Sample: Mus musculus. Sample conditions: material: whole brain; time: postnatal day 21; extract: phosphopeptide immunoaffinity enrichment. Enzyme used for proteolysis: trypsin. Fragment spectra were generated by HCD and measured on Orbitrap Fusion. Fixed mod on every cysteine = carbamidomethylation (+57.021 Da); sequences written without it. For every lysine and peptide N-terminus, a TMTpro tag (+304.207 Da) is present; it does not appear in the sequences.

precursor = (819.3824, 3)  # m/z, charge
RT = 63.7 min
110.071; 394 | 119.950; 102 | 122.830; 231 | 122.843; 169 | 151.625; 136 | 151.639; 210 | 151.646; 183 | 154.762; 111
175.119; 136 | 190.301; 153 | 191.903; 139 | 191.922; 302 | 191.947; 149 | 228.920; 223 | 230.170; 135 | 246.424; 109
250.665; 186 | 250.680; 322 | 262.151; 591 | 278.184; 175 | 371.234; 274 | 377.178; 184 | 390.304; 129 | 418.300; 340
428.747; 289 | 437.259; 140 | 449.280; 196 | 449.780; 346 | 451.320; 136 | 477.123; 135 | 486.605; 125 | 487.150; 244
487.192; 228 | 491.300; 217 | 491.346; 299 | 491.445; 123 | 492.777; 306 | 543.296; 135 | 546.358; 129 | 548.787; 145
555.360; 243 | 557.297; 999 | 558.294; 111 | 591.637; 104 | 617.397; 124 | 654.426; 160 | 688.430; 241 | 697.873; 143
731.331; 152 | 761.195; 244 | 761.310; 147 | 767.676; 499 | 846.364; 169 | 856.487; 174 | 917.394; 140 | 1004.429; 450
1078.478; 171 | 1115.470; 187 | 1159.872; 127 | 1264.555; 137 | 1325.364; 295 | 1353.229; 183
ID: IHVSDQELQS(ph)AN(deam)ASVDDSR
Match confidence: 0.40
Alternative assignments: IHVSDQELQS(ph)ANASVDDSR via the M+1 peak (prob. 0.25); IHVSDQELQSANAS(ph)VDDSR via the M+1 peak (prob. 0.15)
Measured neutral mass: 2455.125 Da
Annotation for the first candidate: 557.297 (b7++) | 262.151 (y2) | 1004.429 (y10-H3PO4) | 110.071 (H immonium) | 418.300 (b1) | 492.777 (b6++) | 428.747 (b5++) | 371.234 (b4++) | 555.360 (b2) | 377.178 (y3) | 278.184 (b2++) | 856.487 (b5) | 846.364 (y8-H2O) | 654.426 (b3) | 731.331 (y7-H2O) | 548.787 (b7-NH3++) | 917.394 (y9-H2O) | 175.119 (y1) | 390.304 (a1)